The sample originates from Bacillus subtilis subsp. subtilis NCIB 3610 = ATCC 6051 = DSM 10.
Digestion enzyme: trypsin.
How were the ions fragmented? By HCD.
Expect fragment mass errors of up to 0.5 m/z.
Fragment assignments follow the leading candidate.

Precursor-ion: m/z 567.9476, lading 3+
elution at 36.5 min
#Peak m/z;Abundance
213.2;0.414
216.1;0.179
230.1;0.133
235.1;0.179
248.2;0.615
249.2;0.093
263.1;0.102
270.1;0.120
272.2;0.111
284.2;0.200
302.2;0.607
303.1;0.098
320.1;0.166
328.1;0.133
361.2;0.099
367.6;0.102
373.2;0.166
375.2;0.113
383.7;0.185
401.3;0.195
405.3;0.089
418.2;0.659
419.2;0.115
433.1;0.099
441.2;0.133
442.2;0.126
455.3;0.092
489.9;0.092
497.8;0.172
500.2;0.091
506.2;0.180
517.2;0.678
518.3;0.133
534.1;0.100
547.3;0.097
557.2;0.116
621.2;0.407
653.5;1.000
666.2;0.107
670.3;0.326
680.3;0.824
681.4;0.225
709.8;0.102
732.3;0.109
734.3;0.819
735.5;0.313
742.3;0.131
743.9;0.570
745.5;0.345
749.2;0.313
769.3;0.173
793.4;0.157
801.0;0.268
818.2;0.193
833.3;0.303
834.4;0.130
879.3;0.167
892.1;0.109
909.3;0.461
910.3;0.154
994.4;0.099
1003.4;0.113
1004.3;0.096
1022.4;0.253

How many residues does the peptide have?
14 residues.

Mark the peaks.
y(2) +TK at 248.2, y(3) +I at 361.2, y(4) +G at 418.2, y(5) +V at 517.2, y(6) +Y at 680.3, y(7) +L at 793.4, y(11)^2+ at 670.3, y(12)^2+ +F at 743.9, y(13)^2+ +N at 801.0, b(2) +TN at 216.1, b(6) at 749.2, b(6)^2+ at 375.2, b(7) +C(+57.02) at 909.3, b(7)^2+ at 455.3, b(8) +L at 1022.4, y(2)-H2O at 230.1, b(6)-NH3 at 732.3, b(13)-H2O^2+ at 769.3, y(4) 13C at 419.2, y(5) 13C at 518.3, y(6) 13C at 681.4, b(7) 13C at 910.3

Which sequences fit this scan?
TNFRDDC(+57.02)LYVGITK, secure

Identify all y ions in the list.
y2, y3, y4, y5, y6, y7, y11, y12 and y13.

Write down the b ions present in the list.
b2, b6, b7 and b8.